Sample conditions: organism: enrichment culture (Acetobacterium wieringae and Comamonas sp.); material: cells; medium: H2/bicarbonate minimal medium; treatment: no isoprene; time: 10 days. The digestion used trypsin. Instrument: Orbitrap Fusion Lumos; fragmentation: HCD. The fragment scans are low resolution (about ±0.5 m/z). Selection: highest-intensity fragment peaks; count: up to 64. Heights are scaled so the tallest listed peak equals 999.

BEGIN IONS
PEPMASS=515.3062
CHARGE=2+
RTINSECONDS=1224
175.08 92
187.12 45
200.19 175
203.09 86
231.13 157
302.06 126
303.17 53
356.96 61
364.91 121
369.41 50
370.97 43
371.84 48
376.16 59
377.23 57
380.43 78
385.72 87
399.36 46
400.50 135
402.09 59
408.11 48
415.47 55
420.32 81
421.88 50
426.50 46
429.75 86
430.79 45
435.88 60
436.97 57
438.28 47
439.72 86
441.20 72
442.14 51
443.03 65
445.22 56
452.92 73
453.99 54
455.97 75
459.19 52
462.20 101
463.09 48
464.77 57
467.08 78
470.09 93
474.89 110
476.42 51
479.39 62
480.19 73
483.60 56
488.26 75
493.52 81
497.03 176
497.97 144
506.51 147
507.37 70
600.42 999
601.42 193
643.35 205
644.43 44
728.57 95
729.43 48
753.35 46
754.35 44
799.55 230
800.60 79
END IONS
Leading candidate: TEAKPSLKR
Reliability: 0.85
Modifications: none
Theoretical neutral mass: 1028.5978 Da
Precursor error: +0.0 ppm
Intensity explained: 42%
Order not shown by the fragments: T1-E2, P5-K8
Peak identities: 175.08 y1 | 600.42 y5 | 728.57 y6 | 364.91 y6(2+) | 799.55 y7 | 400.50 y7(2+) | 231.13 b2 | 302.06 b3 | 399.36 y3-NH3 | 203.09 a2 | 506.51 p-H2O(2+) | 601.42 y5+i | 729.43 y6+i | 800.60 y7+i